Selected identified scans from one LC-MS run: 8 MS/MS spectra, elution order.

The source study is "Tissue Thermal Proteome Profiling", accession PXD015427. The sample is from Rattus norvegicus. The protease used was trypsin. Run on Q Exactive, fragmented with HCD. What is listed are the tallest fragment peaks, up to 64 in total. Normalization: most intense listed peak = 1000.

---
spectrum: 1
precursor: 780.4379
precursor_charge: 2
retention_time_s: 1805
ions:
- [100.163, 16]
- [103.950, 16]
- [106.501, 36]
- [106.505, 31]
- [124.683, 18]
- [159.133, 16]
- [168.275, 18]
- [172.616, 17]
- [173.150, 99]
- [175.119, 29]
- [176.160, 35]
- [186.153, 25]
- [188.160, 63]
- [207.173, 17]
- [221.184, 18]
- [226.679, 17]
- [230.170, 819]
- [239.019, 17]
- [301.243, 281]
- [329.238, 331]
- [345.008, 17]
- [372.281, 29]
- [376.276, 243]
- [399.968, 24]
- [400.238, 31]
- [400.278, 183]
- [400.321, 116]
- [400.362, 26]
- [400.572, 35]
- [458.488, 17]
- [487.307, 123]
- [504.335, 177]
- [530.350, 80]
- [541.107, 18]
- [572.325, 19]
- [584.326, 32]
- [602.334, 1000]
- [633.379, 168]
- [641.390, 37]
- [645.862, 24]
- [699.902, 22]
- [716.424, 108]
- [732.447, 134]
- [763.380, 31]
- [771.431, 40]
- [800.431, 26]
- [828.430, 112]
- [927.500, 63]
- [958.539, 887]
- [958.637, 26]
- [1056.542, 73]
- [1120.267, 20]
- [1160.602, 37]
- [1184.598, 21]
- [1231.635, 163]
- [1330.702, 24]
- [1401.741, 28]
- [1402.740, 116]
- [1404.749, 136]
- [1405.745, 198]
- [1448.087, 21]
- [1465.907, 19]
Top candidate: [TMT6plex]-VASDPEVEQK[TMT6plex], probability 99%
Precursor mass error: +0.3 ppm
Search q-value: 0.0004
Stretches of unproven order: P5-E6
What each peak is: 230.170 intact tag, 301.243 a1, 329.238 b1, 372.281 a2, 376.276 y1, 400.278 b2, 487.307 b3, 504.335 y2, 584.326 b4-H2O, 602.334 b4, 633.379 y3, 732.447 y4, 771.431 precursor-H2O++, 800.431 a6, 828.430 b6, 927.500 b7, 958.539 y6, 1056.542 b8, 1160.602 y8, 1184.598 b9, 1231.635 y9

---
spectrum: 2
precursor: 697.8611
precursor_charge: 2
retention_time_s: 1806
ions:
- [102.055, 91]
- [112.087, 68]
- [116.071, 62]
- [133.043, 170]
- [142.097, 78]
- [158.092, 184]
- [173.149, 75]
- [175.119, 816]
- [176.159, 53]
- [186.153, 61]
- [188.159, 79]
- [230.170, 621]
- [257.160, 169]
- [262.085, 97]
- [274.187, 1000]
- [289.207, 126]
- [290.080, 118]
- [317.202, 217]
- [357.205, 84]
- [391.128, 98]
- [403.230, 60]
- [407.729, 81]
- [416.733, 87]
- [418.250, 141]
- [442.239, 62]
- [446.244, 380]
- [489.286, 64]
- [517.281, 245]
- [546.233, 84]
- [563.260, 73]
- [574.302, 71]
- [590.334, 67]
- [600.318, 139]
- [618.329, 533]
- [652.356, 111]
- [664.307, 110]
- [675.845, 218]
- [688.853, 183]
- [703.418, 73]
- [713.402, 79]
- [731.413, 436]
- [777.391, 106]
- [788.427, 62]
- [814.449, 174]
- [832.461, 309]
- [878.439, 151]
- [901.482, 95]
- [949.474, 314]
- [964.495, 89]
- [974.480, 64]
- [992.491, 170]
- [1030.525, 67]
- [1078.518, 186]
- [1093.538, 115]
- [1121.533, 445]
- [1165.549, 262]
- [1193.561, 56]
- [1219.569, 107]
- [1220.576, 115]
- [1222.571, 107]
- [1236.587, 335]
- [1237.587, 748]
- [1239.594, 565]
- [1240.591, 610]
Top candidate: [TMT6plex]-SEATLTC[Carbamidomethyl]EVR, probability 99%
Precursor mass error: +0.2 ppm
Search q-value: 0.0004
Stretches of unproven order: none
What each peak is: 102.055 E immonium, 112.087 R-NH3 immonium, 133.043 C(cam) immonium, 158.092 y1-NH3, 175.119 y1, 230.170 intact tag, 257.160 y2-NH3, 262.085 int TC[Carbamidomethyl], 274.187 y2, 289.207 a1, 290.080 int C[Carbamidomethyl]E, 317.202 b1, 391.128 int TC[Carbamidomethyl]E, 403.230 y3, 418.250 a2, 446.244 b2, 489.286 a3, 517.281 b3, 546.233 y4-NH3, 563.260 y4, 590.334 a4, 600.318 b4-H2O, 618.329 b4, 664.307 y5, 688.853 precursor-H2O++, 703.418 a5, 713.402 b5-H2O, 731.413 b5, 777.391 y6, 814.449 b6-H2O, 832.461 b6, 878.439 y7, 949.474 y8, 964.495 a7, 974.480 b7-H2O, 992.491 b7, 1078.518 y9, 1093.538 a8, 1121.533 b8

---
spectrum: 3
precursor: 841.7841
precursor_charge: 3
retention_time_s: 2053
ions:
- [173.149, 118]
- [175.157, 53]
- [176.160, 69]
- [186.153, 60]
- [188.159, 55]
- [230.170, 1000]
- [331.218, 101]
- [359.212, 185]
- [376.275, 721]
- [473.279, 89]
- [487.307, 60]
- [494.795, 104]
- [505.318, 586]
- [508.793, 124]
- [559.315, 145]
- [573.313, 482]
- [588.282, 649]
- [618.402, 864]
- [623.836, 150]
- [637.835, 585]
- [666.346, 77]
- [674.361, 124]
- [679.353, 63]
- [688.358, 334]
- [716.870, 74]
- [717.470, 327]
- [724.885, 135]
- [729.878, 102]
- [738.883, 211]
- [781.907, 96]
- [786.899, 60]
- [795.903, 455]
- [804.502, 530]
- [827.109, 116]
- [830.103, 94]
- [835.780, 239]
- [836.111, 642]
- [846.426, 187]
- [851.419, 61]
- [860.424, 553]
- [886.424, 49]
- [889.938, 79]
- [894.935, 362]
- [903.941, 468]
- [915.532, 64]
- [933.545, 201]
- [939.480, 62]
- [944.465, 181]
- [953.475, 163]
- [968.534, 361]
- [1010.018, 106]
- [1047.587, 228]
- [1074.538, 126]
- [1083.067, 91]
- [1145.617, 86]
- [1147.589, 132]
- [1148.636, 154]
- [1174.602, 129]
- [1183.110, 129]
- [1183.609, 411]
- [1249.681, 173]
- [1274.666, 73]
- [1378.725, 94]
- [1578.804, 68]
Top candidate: [TMT6plex]-ENDK[TMT6plex]AEETTNESVLEK[TMT6plex], probability 99%
Precursor mass error: -0.6 ppm
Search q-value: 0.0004
Stretches of unproven order: N2-D3
What each peak is: 230.170 intact tag, 331.218 a1, 359.212 b1, 376.275 y1, 473.279 b4++, 487.307 y2-H2O, 505.318 y2, 508.793 b5++, 573.313 b6++, 588.282 b3, 618.402 y3, 637.835 b7++, 679.353 b8-H2O++, 688.358 b8++, 717.470 y4, 729.878 b9-H2O++, 738.883 b9++, 786.899 b10-H2O++, 795.903 b10++, 804.502 y5, 835.780 precursor-H2O+++, 836.111 precursor-NH3+++, 851.419 b11-H2O++, 860.424 b11++, 894.935 b12-H2O++, 903.941 b12++, 915.532 y6-H2O, 933.545 y6, 944.465 b13-H2O++, 953.475 b13++, 968.534 y13++, 1010.018 b14++, 1047.587 y7, 1074.538 b15++, 1083.067 y15++, 1145.617 b6, 1148.636 y8, 1249.681 y9, 1274.666 b7, 1378.725 y10, 1578.804 y12

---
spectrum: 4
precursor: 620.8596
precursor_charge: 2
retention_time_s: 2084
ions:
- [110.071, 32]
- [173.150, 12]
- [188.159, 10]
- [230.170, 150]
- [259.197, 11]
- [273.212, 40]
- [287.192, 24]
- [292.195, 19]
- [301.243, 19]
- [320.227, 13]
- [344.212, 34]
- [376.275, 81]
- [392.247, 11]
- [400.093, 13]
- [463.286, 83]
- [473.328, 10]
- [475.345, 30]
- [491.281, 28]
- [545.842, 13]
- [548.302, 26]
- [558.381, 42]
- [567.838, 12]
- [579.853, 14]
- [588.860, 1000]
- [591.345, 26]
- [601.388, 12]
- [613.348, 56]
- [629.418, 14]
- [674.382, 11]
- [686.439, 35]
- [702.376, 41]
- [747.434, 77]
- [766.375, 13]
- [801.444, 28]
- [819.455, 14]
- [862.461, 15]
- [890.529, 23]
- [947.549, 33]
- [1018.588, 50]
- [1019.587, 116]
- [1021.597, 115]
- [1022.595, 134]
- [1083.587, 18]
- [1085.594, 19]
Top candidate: [TMT6plex]-GGFGAM[Oxidation]VK[TMT6plex], probability 90%
Precursor mass error: -0.4 ppm
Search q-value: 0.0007
Stretches of unproven order: A5-M6
What each peak is: 230.170 intact tag, 259.197 a1, 287.192 b1, 344.212 b2, 376.275 y1, 463.286 a3, 475.345 y2, 491.281 b3, 548.302 b4, 558.381 y3-CH4SO, 588.860 precursor-CH4SO++, 629.418 y4-CH4SO, 686.439 y5-CH4SO, 702.376 b6-CH4SO, 766.375 b6, 801.444 b7-CH4SO, 890.529 y7-CH4SO

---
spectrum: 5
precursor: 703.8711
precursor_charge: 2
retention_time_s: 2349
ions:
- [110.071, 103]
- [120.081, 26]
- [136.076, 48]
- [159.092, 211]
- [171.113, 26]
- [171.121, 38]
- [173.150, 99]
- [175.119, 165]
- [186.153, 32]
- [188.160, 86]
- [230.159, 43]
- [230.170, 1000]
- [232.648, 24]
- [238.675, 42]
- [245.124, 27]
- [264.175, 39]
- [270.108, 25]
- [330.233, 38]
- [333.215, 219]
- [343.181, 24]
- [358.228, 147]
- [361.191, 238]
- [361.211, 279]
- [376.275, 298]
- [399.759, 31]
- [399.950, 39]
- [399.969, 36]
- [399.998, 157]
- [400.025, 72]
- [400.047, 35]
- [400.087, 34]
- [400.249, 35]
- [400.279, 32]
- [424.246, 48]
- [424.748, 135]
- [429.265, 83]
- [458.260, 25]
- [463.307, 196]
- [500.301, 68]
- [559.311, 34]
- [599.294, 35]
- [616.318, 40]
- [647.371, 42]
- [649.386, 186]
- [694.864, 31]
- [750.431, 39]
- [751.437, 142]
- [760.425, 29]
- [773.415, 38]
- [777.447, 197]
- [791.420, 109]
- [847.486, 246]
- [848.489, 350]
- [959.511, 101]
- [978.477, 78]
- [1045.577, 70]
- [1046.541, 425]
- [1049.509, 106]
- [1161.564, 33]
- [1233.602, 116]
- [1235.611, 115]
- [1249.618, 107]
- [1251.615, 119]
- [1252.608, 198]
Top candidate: [TMT6plex]-QAAFGSPAWSR, probability 99%
Precursor mass error: -2.1 ppm
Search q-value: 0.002
Stretches of unproven order: G5-S6, P7-A8, W9-S10
What each peak is: 120.081 F immonium, 159.092 W immonium, 175.119 y1, 230.170 intact tag, 245.124 y2-NH3, 330.233 a1, 358.228 b1, 429.265 b2, 500.301 b3, 599.294 y5-NH3, 616.318 y5, 647.371 b4, 694.864 precursor-H2O++, 773.415 b6-H2O, 791.420 b6, 959.511 b8, 978.477 y9, 1049.509 y10

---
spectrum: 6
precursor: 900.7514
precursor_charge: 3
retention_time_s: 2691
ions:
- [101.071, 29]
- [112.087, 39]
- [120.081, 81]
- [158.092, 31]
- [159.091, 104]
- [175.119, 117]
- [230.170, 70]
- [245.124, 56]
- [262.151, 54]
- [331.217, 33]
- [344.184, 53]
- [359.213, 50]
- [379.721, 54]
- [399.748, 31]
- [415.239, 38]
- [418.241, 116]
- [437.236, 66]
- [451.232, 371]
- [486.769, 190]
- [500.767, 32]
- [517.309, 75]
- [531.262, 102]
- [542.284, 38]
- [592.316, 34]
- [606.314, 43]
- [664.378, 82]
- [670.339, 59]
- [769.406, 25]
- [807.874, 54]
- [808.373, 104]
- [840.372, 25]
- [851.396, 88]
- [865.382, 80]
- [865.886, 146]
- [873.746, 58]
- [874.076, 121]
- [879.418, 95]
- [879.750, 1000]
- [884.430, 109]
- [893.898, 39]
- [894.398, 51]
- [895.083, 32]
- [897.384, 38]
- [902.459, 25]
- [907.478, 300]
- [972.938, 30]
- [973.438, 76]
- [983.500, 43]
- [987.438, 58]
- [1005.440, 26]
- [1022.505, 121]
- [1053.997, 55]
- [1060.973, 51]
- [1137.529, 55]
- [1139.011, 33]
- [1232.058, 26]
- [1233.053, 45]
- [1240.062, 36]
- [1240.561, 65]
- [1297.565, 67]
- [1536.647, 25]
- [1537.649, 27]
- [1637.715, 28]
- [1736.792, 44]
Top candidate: [TMT6plex]-EGDRVDVM[Oxidation]QQC[Carbamidomethyl]DDGWFVGVSR, probability 99%
Precursor mass error: +2.0 ppm
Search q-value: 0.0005
Stretches of unproven order: G2-D3, V5-D6, M8-Q10, G14-W15, G18-V19
What each peak is: 101.071 Q immonium, 112.087 R-NH3 immonium, 120.081 F immonium, 158.092 y1-NH3, 159.091 W immonium, 175.119 y1, 230.170 intact tag, 245.124 y2-NH3, 262.151 y2, 331.217 a1, 344.184 b4++, 359.213 b1, 418.241 y4, 451.232 b6++, 500.767 b7++, 517.309 y5, 531.262 b3, 664.378 y6, 670.339 b4-NH3, 769.406 b5-NH3, 879.418 precursor-CH4SO+++, 884.430 b6-NH3, 897.384 b13++, 907.478 y8, 983.500 b7-NH3, 1022.505 y9, 1137.529 y10, 1297.565 y11, 1536.647 y13-NH3, 1537.649 y13-NH3 isotope

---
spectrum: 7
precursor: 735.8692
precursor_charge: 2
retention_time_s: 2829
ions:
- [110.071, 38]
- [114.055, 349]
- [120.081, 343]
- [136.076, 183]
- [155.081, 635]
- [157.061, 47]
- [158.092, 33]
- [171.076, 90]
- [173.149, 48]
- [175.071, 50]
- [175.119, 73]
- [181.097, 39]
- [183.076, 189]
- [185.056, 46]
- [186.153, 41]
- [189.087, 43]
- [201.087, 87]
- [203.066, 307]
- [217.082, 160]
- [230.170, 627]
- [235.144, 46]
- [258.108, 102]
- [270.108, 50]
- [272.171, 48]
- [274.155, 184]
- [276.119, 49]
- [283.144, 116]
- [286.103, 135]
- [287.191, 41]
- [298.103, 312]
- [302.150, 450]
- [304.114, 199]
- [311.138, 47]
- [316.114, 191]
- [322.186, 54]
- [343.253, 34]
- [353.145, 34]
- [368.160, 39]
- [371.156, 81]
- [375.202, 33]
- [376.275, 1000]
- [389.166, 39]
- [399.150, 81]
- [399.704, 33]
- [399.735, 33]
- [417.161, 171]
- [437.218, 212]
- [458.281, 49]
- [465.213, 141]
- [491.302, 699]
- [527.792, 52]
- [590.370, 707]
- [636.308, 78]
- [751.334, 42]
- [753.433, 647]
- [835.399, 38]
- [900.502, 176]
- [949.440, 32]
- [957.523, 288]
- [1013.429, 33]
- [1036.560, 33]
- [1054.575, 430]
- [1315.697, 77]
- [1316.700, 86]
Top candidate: [Acetyl]-ASDTPGFYVDK[TMT6plex], probability 99%
Precursor mass error: -0.2 ppm
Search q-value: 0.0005
Stretches of unproven order: none
What each peak is: 114.055 b1, 120.081 F immonium, 136.076 Y immonium, 155.081 int PG, 175.071 int SD-CO, 183.076 b2-H2O, 185.056 int SD-H2O, 189.087 int DT-CO, 201.087 b2, 203.066 int SD, 217.082 int DT, 230.170 intact tag, 283.144 int FY-CO, 286.103 int SDT-H2O, 298.103 b3-H2O, 302.150 int PGF, 304.114 int SDT, 311.138 int FY, 316.114 b3, 368.160 int GFY, 371.156 int DTPG, 376.275 y1, 389.166 a4, 399.150 b4-H2O, 417.161 b4, 465.213 int PGFY, 491.302 y2, 527.792 y7++, 590.370 y3, 753.433 y4, 900.502 y5, 957.523 y6, 1036.560 y7-H2O, 1054.575 y7

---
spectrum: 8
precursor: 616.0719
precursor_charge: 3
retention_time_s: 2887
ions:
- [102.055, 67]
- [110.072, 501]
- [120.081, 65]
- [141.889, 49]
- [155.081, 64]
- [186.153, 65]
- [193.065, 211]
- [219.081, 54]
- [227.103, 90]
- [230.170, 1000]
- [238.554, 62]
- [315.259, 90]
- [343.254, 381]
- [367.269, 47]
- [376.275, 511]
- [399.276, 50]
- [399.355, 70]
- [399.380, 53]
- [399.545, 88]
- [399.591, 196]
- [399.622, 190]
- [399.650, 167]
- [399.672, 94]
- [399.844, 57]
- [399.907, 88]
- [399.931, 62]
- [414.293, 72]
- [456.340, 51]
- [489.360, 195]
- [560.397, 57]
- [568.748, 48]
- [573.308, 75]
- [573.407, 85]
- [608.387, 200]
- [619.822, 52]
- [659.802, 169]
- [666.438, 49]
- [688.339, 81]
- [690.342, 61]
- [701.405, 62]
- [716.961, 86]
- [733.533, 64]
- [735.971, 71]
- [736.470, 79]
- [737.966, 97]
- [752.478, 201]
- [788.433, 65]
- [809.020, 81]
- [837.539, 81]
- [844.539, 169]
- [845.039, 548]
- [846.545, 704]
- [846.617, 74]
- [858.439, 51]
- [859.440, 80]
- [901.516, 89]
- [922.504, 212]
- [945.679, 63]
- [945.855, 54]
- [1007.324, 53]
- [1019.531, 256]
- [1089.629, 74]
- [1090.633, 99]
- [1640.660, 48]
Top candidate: [TMT6plex]-LATGESIVLK[TMT6plex]K[TMT6plex], probability 99%
Precursor mass error: +1.7 ppm
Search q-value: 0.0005
Stretches of unproven order: G4-E5
What each peak is: 102.055 E immonium, 230.170 intact tag, 315.259 a1, 343.254 b1, 367.269 y2++, 376.275 y1, 414.293 b2, 573.407 y6++, 666.438 y8++, 701.405 b5, 716.961 y9++, 733.533 y2, 735.971 b10++, 736.470 b10++ isotope, 752.478 y10++, 788.433 b6, 846.617 y3, 901.516 b7, 945.679 y4